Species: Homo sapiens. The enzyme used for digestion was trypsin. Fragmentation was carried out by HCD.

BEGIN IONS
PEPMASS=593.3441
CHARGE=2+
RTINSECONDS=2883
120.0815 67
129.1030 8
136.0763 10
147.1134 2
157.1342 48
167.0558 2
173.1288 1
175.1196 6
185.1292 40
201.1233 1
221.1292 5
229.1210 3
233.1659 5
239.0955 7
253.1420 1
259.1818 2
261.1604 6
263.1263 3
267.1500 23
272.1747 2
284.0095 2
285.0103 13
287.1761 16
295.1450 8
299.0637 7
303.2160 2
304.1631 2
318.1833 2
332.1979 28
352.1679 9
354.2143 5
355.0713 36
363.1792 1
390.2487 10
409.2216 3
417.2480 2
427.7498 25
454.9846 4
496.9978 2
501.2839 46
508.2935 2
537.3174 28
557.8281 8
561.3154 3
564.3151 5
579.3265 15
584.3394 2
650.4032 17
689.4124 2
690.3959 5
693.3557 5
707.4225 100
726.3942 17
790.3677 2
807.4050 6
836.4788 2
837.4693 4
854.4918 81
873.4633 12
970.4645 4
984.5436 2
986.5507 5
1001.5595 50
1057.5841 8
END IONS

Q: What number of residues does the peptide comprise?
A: 10 residues in total.

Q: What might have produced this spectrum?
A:
  ALFFGLFSRK: high, 99%

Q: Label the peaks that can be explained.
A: y6 707.4225, y7 854.4918, immonium F 120.0815, y8 1001.5595, a2 157.1342, y8^2 501.2839, b2 185.1292, b3 332.1979, y4 537.3174, y7^2 427.7498, int. FF-28 267.1500, y5 650.4032, y3 390.2487, int. FFG 352.1679, y9^2 557.8281, y1-18 129.1030, int. FF 295.1450, int. LF 261.1604, y6^2 354.2143, y6-17 690.3959, int. LF-28 233.1659, y7-17 837.4693, y6-18 689.4124, y7-18 836.4788, y1 147.1134, precursor-18^2 584.3394, int. FGL 318.1833, y2 303.2160

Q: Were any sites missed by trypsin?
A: 1 (after R9).